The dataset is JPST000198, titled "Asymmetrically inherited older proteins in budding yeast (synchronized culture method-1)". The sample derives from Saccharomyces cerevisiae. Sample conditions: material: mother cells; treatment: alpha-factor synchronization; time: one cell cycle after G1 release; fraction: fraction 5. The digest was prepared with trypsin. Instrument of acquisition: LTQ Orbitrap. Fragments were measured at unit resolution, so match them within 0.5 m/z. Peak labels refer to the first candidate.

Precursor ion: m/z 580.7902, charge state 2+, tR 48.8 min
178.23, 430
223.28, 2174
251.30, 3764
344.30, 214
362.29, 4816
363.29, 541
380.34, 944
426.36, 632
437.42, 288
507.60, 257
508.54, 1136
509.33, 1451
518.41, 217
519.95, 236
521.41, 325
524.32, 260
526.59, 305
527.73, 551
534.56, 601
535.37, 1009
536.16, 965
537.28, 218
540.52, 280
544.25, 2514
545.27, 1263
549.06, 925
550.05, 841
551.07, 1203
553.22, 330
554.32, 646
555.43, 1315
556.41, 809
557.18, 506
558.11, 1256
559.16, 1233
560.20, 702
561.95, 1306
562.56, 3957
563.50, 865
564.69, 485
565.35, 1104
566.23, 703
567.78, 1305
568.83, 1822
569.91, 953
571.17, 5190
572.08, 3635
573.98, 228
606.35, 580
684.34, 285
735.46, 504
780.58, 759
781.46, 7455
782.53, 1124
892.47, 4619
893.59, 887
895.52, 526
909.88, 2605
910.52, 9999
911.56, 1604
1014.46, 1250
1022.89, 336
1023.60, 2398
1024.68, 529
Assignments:
426.36: y3
555.43: y4
684.34: y5
781.46: y6
910.52: y7
1023.60: y8
251.30: b2
380.34: b3
606.35: b5
735.46: b6
895.52: b7
362.29: b3-H2O
223.28: a2
782.53: y6+i
911.56: y7+i
1024.68: y8+i
Suggested sequence: HIEPEEC(+57.02)LK(+6.02)
How sure: 99%
Chemical formula: C43[13C]6H79N13O17S
Error: +1.7 ppm
Explained intensity: 42%
Cleavages seen: 7 of 8
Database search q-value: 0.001
From protein: Adenine deaminase (AAH1, P53909)
Precursor neutral mass: 1159.566 Da
Residues whose order the peaks leave open: L8-K9